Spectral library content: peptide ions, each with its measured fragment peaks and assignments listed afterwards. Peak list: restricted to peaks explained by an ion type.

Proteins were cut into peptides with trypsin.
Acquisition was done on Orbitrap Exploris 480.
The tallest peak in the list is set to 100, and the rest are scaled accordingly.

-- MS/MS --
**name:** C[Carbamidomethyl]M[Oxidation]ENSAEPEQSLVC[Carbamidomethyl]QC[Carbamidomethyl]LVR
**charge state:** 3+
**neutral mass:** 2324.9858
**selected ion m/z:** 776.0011
m/z	интенсивность (%)	отнесение
101.071	17	Imm-Q
102.055	11	Imm-E
133.043	20	a1
173.128	5	internal-SL-CO
175.119	37	y1
199.108	19	internal-EP-CO
201.124	10	internal-SL
209.093	4	internal-EP-H2O
227.102	42	internal-EP
260.108	7	internal-VC[Carbamidomethyl]
274.186	12	y2
308.074	13	b2
329.180	4	internal-QSL
337.152	5	internal-PEQ-H2O
355.161	45	internal-PEQ
387.271	6	y3
418.200	10	y6++
437.118	8	b3
442.196	12	internal-PEQS
547.304	13	y4
551.159	9	b4
555.279	5	internal-PEQSL
620.184	4	b5-H2O
638.188	12	b5
654.349	5	internal-PEQSLV
658.327	4	y5-NH3
675.362	21	y5
691.220	6	b6-H2O
692.202	5	b6-NH3
709.225	9	b6
736.353	5	y12-NH3++
744.873	7	y12++
745.377	8	y12++ 13C
774.272	7	b7-CH4SO
810.279	5	a7
818.363	6	y6-NH3
820.248	11	b7-H2O
821.248	28	b7-NH3
835.390	100	y6
838.267	48	b7
934.459	88	y7
1047.548	24	y8
1064.362	5	b9
1134.574	44	y9
1245.613	5	y10-NH3
1261.432	4	b11-H2O
1262.644	15	y10
1391.650	4	y11
Match confidence: 99%